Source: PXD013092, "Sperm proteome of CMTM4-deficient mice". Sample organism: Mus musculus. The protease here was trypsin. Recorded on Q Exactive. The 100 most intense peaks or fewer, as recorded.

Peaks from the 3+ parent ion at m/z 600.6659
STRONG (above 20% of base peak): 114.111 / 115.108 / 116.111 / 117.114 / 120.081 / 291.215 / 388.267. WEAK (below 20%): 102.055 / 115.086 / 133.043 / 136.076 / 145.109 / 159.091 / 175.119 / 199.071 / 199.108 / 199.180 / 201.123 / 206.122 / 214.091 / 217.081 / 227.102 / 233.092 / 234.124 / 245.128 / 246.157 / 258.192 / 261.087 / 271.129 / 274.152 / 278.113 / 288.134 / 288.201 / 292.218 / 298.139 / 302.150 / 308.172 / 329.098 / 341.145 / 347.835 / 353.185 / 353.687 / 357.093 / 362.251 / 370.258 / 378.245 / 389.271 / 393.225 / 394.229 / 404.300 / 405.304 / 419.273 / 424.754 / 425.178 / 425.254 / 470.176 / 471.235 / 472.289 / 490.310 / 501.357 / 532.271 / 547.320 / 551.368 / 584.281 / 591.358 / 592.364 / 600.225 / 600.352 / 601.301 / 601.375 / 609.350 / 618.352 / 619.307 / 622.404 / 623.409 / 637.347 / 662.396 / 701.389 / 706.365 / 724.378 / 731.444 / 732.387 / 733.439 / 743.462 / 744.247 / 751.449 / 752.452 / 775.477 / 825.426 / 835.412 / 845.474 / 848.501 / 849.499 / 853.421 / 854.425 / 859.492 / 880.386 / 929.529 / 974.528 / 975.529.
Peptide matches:
- [+144.1021]-TFPFSEVPEAFLK[+144.1021] (0.99)
Modifications: an iTRAQ 4-plex tag on the N-terminus and an iTRAQ 4-plex tag on K13 | Molecular formula: C82[13C]6H130N16[15N]2O22 | Precursor error: +0.5 ppm | Share of listed intensity explained: 46% | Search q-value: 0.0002 | Species: Mus musculus
Fragment matches:
102.055 → immonium E
114.111 → reporter
115.108 → reporter
116.111 → reporter
117.114 → reporter
120.081 → immonium F
145.109 → intact tag
246.157 → b1
291.215 → y1
292.218 → y1 isotope
298.139 → internal PEA
393.225 → b2
394.229 → b2 isotope
404.300 → y2
405.304 → y2 isotope
424.754 → y6²⁺
425.254 → y6²⁺ isotope
551.368 → y3
609.350 → a4
622.404 → y4
623.409 → y4 isotope
637.347 → b4
706.365 → b5-H2O
724.378 → b5
733.439 → y5-H2O
751.449 → y5
752.452 → y5 isotope
825.426 → a6
835.412 → b6-H2O
848.501 → y6
849.499 → y6 isotope
853.421 → b6
854.425 → b6 isotope